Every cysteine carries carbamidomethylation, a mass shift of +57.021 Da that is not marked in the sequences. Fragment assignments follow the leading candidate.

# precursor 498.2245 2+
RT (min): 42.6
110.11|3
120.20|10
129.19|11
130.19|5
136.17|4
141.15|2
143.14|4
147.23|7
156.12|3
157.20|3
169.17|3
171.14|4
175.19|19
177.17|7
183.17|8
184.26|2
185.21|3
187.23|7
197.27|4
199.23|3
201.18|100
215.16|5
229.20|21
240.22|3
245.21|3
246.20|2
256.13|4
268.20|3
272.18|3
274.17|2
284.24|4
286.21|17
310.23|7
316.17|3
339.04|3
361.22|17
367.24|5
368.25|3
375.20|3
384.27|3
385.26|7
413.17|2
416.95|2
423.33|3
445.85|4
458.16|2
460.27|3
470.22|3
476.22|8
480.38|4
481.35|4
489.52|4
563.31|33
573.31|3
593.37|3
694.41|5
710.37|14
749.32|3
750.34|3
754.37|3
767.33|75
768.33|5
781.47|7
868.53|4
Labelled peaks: 175.19: y1 +R | 361.22: y3 +AD | 476.22: y4 +D | 563.31: y5 +S | 710.37: y6 +F | 767.33: y7 +G | 229.20: b2 +DL | 286.21: b3 +G | 272.18: y2-H2O | 750.34: y7-NH3 | 268.20: b3-H2O | 201.18: a2 | 120.20: imm(F) | 768.33: y7 isotope
Hits: {"DLGFSDADR": "confident, 99%"}
Mods: none | Monoisotopic mass: 994.4356 Da | Mass error: -1.1 ppm | Explained intensity: 62% | Bond coverage: 6 of 8 | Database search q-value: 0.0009 | Order taken from the database: D1-L2, A7-D8

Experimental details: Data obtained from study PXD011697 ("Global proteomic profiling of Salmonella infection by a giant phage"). Recorded for this sample: organism: Salmonella enterica serovar Typhimurium; material: cells; medium: M9CA medium with glucose. Cleaved with trypsin. The mass spectrometer used for acquisition was Orbitrap Fusion Lumos. Fragment m/z values are accurate only to about 0.5.